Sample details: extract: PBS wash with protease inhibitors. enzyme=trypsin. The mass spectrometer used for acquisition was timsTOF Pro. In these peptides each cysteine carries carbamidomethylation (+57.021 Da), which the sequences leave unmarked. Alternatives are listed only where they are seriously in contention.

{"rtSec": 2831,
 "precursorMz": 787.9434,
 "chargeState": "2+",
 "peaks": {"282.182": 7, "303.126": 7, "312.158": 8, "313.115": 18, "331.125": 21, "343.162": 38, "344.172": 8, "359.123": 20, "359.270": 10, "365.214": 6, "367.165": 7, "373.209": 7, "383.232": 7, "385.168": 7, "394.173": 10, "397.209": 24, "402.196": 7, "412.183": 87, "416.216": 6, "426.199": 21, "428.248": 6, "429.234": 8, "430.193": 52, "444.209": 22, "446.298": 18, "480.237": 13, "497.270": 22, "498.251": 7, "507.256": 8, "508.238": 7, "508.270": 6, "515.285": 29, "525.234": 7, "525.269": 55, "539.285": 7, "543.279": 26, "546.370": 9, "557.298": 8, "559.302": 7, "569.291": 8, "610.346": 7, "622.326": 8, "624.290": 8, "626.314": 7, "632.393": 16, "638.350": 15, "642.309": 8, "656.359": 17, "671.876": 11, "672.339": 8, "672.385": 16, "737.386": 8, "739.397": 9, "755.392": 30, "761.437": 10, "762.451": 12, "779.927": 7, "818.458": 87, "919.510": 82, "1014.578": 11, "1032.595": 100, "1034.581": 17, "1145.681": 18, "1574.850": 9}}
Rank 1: VDQSILTGESVSVIK
Estimated confidence: toss-up, 55%
Other possibilities: VDQSILTGESVSVLK, long shot, 35%
Mass alone cannot separate the I and L versions.
Ion assignments, taking the likeliest candidate: 313.115 = int DQS-H2O, 331.125 = int DQS, 343.162 = b3, 359.270 = y3, 373.209 = int SVSV, 402.196 = a4, 412.183 = b4-H2O, 430.193 = b4, 444.209 = int DQSI, 446.298 = y4, 515.285 = a5, 525.269 = b5-H2O, 543.279 = b5, 632.393 = y6, 638.350 = b6-H2O, 656.359 = b6, 671.876 = y13-H2O++, 672.385 = y13-NH3++, 739.397 = b7-H2O, 761.437 = y7, 818.458 = y8, 919.510 = y9, 1014.578 = y10-H2O, 1032.595 = y10, 1145.681 = y11